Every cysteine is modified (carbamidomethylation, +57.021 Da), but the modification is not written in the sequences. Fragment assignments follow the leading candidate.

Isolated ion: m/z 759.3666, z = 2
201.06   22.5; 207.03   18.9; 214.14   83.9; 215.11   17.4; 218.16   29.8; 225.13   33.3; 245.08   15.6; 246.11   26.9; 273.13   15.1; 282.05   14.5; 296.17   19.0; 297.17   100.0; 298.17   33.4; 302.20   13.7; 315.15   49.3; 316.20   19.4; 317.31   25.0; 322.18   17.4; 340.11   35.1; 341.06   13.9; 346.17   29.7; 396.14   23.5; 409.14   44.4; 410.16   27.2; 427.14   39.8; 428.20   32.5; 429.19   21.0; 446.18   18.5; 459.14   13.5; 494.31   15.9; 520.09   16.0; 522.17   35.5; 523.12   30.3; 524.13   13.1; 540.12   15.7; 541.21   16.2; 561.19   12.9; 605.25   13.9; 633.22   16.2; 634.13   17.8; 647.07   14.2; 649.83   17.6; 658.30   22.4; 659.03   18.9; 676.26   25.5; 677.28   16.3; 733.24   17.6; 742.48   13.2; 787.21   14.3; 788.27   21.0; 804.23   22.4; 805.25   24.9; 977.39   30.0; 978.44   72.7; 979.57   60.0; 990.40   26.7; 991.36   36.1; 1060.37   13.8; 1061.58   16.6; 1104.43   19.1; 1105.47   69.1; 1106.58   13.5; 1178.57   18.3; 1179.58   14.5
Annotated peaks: 218.16 (y2 +AK) | 317.31 (y3 +V) | 446.18 (y4 +E) | 561.19 (y5 +D) | 676.26 (y6 +D) | 804.23 (y7 +Q) | 990.40 (y8 +W) | 1104.43 (y9 +N) | 214.14 (b2 +NV) | 315.15 (b3 +T) | 658.30 (y6-H2O) | 297.17 (b3-H2O) | 396.14 (b4-H2O)
Rank 1: NVTVNWQDDEVAK 99%
Modified residues: none; Molecular formula: C65H100N18O24; Calculated mass: 1516.7158 Da; Mass error: +1.9 ppm; Intensity explained: 27%; Bond coverage: 10 of 12; Source protein: Aminopeptidase AmpS (ampS, P39762); Species: Bacillus subtilis; Measured neutral mass: 1516.719 Da

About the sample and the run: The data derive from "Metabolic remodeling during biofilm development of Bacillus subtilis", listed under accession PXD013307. organism=Bacillus subtilis subsp. subtilis NCIB 3610 = ATCC 6051 = DSM 10. The sample: strain: NCIB 3610; material: pellicle biofilm cells; time: 32 h. The protease used was trypsin. Peptide fragmentation: HCD. Expect fragment mass errors of up to 0.5 m/z.